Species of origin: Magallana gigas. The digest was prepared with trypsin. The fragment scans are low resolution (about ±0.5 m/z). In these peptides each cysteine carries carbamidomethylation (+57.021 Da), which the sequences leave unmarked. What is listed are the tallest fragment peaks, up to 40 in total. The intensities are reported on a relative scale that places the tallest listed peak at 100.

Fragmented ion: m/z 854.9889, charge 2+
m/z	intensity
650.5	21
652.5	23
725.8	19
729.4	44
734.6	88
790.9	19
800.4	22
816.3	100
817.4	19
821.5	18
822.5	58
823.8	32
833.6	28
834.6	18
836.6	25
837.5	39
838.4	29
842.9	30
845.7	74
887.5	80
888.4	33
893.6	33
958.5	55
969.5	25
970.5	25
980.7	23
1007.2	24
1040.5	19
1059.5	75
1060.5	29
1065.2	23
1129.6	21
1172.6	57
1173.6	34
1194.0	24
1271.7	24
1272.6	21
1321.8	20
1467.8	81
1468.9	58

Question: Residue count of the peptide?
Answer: 16 residues in total.

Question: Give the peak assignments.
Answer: y6+ = 729.4 | y7+ = 816.3 | y8+ = 887.5 | y9+ = 958.5 | y10+ = 1059.5 | y11+ = 1172.6 | y12+ = 1271.7 | y14+ = 1467.8 | y15++ = 790.9 | b6+ = 650.5 | b8+ = 822.5 | b9+ = 893.6 | b10+ = 980.7 | b13+ = 1321.8 | y14++ or b7-NH3+ = 734.6 | p-H2O++ = 845.7 | y7+ 13C = 817.4 | y8+ 13C = 888.4 | y10+ 13C = 1060.5 | y11+ 13C = 1173.6 | y12+ 13C = 1272.6 | y14+ 13C = 1468.9

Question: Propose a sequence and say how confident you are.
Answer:
- KIPVVITAASPEDIQK	strong, 90%